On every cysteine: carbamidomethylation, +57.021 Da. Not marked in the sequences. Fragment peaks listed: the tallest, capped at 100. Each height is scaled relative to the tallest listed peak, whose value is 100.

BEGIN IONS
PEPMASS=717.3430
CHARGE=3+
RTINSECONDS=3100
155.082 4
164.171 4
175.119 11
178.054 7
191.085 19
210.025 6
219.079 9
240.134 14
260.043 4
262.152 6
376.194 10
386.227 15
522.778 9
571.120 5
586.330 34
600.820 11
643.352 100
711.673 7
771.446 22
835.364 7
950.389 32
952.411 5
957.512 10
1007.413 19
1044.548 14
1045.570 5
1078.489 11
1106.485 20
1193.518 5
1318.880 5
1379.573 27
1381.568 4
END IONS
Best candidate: SMEERTTDGVSGEKGPLNSR, almost certain, 99%
Modified residues: none
Cleavages seen: 12 of 19
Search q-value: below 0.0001
Organism: Leishmania tarentolae
Measured neutral mass: 2149.007 Da
Order taken from the database: S1-M2, E3-T7, G12-E13, P16-L17
Peak assignments: 155.082 is int(GP), 175.119 is y1, 191.085 is a2, 219.079 is b2, 262.152 is y2, 376.194 is y3, 386.227 is y7 2+, 522.778 is y10 2+, 586.330 is y5, 600.820 is y12 2+, 643.352 is y6, 711.673 is precursor-NH3 3+, 771.446 is y7, 835.364 is b7, 950.389 is b8, 957.512 is y9, 1007.413 is b9, 1044.548 is y10, 1078.489 is a10, 1106.485 is b10, 1193.518 is b11, 1379.573 is b13

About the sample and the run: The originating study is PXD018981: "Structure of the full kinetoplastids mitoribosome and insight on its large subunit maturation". Organisms in this study: Leishmania tarentolae and Trypanosoma cruzi cruzi. Proteolysis: trypsin. Instrument and fragmentation method: Q Exactive, HCD.